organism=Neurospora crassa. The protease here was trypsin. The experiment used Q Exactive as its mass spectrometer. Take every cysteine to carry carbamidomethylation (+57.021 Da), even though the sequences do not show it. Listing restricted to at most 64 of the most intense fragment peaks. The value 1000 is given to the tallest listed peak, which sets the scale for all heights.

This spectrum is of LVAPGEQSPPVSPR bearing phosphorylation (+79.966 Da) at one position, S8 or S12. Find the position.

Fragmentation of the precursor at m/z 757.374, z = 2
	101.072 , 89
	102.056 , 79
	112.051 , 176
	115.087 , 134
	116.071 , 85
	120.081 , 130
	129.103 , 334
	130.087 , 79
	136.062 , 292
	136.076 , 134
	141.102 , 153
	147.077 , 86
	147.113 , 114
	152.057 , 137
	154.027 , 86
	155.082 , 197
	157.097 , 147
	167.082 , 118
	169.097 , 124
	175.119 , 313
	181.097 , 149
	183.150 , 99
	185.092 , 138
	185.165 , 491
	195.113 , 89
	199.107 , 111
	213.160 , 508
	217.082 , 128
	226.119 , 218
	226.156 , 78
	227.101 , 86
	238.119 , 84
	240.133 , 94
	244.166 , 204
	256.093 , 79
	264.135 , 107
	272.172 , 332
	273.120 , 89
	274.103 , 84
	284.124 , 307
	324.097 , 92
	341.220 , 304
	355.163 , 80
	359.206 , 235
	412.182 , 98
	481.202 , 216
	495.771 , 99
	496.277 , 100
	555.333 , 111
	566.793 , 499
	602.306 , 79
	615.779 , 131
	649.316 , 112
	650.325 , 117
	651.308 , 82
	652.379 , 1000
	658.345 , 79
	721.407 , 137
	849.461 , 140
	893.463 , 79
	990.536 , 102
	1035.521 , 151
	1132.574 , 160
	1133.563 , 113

There is a fit between y3+ at 359.206, y5+ at 555.333 and y6+ at 652.379 and S8, and none between y3+ at 359.206, y5+ at 555.333 and y6+ at 652.379 and S12. S8 is the modified position, so the peptide reads LVAPGEQS[Phospho]PPVSPR.

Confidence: secure, 99%
Interpreted peaks: 652.379: y6+, 213.160: b2+, 566.793: y11-H3PO4++, 185.165: a2+, 272.172: y2+, 175.119: y1+, 284.124: internal PGE, 359.206: y3+, 226.119: internal APG, 155.082: internal PG, 1132.574: y11-H3PO4+, 141.102: internal AP-CO, 1035.521: y10-H3PO4+, 157.097: internal SP-CO, 849.461: y8-H3PO4+, 185.092: internal SP, 721.407: y7-H3PO4+, 615.779: y11++, 169.097: internal AP, 167.082: internal SP-H2O, 555.333: y5+, 412.182: internal PGEQ, 101.072: Imm-Q, 195.113: internal PP, 355.163: internal APGE, 102.056: Imm-E, 602.306: y12-H3PO4++